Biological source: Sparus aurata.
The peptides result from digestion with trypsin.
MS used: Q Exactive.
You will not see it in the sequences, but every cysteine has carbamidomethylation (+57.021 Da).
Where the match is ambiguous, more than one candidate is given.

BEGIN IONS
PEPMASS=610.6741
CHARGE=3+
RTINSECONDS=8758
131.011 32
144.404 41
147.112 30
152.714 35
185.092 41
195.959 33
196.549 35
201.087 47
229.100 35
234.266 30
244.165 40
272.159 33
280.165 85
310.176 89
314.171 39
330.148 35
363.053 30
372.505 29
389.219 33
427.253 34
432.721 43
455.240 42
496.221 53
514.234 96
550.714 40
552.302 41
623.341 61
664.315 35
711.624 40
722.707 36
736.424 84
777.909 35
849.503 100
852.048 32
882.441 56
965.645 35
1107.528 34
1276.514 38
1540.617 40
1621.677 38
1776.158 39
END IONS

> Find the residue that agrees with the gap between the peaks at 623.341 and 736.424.
The distance between the peaks is 113.083, which fits the residue mass of leucine or isoleucine (L/I), 113.084.

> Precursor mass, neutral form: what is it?
Neutral mass: 1829.000 Da; formula: (m/z − 1.00728) × 3.

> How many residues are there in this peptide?
It contains 17 residues.

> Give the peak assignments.
147.112 y1 +K, 310.176 y2 +Y, 552.302 y4 +EI, 623.341 y5 +A, 736.424 y6 +L, 849.503 y7 +I, 185.092 b2 +PS, 514.234 b5 +PMT, 882.441 b9, 496.221 b5-H2O, 272.159 int VTA, 314.171 int LAE, 330.148 int PMT, 427.253 int ILAE

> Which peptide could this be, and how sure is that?
PSPMTPVTAVILAEIYK [very strong, 99%]

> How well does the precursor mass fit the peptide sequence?
The calculated m/z is 610.6742, so the error is -0.2 ppm.

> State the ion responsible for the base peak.
It is y7 at m/z 849.503: the last 7 residues (ILAEIYK), charge 1+.

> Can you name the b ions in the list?
b2, b5 and b9.

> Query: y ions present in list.
y1, y2, y4, y5, y6 and y7.